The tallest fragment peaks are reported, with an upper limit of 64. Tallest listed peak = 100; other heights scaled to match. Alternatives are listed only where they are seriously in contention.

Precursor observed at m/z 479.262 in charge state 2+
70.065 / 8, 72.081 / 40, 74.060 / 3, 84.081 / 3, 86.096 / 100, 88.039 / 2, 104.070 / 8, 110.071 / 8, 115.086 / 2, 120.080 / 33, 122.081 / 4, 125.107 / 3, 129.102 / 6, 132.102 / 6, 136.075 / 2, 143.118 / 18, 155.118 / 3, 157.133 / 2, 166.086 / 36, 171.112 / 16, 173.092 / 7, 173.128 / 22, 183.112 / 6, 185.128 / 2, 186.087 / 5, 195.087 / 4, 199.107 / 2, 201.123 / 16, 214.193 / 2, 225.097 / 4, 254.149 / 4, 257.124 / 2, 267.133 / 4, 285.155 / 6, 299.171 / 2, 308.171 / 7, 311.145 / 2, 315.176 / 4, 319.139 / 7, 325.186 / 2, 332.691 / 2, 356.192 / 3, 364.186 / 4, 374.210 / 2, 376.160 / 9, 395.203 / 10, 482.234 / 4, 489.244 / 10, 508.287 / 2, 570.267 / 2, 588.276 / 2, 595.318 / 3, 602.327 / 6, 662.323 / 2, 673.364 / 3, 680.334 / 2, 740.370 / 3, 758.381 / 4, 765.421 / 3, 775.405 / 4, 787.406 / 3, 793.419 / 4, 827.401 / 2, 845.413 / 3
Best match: VANAIIGHY
Match confidence: firm, 99%
Modified residues: none; Chemical formula: C44H68N12O12; Matched intensity: 51%; Source protein: Cytochrome b-c1 complex subunit 1, mitochondrial (UQCRC1, P31930); Residues: 306-314; Taxon: Homo sapiens; Neutral mass: 956.509 Da; Order not shown by the fragments: V1-A2, H8-Y9
Labelled peaks:
72.081: imm(V)
86.096: imm(L/I)
110.071: imm(H)
136.075: imm(Y)
143.118: a(2)
157.133: int(AI-CO)
171.112: b(2)
185.128: int(AI)
186.087: int(AN)
195.087: int(GH)
257.124: int(ANA)
285.155: b(3)
299.171: int(NAI)
308.171: int(IGH)
319.139: y(2)
356.192: b(4)
376.160: y(3)
489.244: y(4)
602.327: y(5)
673.364: y(6)
787.406: y(7)

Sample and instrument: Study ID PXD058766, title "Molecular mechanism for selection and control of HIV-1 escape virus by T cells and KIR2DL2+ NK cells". Species in the dataset: Homo sapiens and Human immunodeficiency virus 1. Sample conditions: strain: CD4.221-C*12:02; material: B lymphoblastoid cells; treatment: HIV-1 NL4-3 infection; genotype: virus wild type; time: 3 days post infection; extract: HLA class I peptides (W6/32 immunoprecipitation); fraction: even fraction pool. No protease was added before measurement. The peptides were measured on Q Exactive HF.